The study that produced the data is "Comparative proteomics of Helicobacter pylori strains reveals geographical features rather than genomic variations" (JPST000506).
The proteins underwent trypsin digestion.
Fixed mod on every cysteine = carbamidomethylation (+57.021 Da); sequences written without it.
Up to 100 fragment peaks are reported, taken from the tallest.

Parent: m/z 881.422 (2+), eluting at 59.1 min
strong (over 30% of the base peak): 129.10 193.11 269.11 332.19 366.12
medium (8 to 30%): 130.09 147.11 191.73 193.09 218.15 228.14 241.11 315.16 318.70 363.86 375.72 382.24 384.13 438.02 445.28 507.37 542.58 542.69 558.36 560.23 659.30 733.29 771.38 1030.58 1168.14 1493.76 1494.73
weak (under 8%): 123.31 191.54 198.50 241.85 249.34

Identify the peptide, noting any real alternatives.
1. HMDGFGSHTFSLINAK (0.99)

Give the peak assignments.
y1-H2O (129.10), y1-NH3 (130.09), y1 (147.11), y2 (218.15), int(IN) (228.14), a2 (241.11), b2 (269.11), y3-NH3 (315.16), y3 (332.19), b3-H2O (366.12), b3 (384.13), y4 (445.28), y5 (558.36), b12++ (659.30), y9 (1030.58)

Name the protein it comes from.
Catalase (katA, P77872, Helicobacter pylori), residues 192 to 207.